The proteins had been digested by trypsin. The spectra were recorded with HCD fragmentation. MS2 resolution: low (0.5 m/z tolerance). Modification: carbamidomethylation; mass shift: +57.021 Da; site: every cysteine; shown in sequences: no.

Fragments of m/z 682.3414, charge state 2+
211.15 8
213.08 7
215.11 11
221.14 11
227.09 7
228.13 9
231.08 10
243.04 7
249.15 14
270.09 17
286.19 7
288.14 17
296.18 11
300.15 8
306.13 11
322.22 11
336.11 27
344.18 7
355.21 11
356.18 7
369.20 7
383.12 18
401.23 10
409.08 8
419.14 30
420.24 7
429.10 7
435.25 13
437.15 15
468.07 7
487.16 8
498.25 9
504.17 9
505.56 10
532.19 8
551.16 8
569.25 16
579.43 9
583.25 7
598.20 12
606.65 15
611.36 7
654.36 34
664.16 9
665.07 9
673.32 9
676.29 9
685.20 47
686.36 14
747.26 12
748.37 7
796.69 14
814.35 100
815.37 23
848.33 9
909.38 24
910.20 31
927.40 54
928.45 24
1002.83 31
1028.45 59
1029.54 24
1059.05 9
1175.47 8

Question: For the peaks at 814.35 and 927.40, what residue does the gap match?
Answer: The interval measures 113.05 and matches leucine or isoleucine (L/I), residue mass 113.08.

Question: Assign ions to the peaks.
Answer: y2 at 322.22; b3 at 336.11; a4 at 409.08; b4-H2O at 419.14; b4-H2O M+1 at 420.24; y3 at 435.25; b4 at 437.15; b5-H2O at 532.19; y4 at 598.20; parent-H2O^2+ at 673.32; y5 at 685.20; y5 M+1 at 686.36; y6 at 814.35; y6 M+1 at 815.37; y7-H2O at 909.38; y7 at 927.40; y7 M+1 at 928.45; y8 at 1028.45; y8 M+1 at 1029.54; y9 at 1175.47

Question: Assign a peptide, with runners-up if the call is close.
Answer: MGFTIESYLFR, probability 0.99

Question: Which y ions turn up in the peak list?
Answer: y2, y3, y4, y5, y6, y7, y8 and y9.